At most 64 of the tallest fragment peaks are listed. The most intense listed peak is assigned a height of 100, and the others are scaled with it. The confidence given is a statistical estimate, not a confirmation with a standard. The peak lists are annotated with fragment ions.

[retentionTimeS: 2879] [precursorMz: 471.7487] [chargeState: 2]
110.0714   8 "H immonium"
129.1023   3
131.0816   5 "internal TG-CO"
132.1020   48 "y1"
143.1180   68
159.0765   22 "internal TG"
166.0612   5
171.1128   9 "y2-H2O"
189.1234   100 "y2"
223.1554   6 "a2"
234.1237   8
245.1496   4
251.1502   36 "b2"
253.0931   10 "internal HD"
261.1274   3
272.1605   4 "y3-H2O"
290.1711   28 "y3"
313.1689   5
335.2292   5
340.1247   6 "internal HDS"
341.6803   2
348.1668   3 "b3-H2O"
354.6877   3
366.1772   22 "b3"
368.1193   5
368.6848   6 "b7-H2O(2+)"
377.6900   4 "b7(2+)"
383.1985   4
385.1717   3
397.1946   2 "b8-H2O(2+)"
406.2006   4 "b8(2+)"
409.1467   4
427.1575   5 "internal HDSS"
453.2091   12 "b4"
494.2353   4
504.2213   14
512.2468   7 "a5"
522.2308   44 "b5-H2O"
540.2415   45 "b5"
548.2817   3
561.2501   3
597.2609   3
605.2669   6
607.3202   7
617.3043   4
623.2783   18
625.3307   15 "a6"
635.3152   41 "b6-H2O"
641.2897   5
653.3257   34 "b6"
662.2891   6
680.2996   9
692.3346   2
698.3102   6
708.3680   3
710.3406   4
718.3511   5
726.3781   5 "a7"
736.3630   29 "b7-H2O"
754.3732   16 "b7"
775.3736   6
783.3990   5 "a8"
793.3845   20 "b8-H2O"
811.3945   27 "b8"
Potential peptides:
#1 LHDSSITGI | 0.99
PTMs: none | Formula: C40H67N11O15 | Calculated mass: 941.4818 Da | Error: +1.1 ppm | Backbone bonds with an ion: 7 of 8 | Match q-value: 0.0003 | Protein match: Interleukin-33 (IL33, O95760) | Observed mass: 941.483 Da | Order taken from the database: L1-H2

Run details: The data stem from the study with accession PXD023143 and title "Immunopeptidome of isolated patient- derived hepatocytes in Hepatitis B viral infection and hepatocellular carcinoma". The sample was prepared from Homo sapiens. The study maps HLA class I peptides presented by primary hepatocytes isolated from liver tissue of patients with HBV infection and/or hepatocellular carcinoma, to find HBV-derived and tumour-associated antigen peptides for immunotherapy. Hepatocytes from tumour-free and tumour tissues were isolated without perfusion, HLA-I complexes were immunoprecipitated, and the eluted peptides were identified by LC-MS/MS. Sample details: extract: HLA-I bound peptides (immunoprecipitation). Was there a digestion step? No, the peptides were measured without protease treatment. Peptides were fragmented with HCD and the spectra were recorded on Orbitrap Fusion Lumos.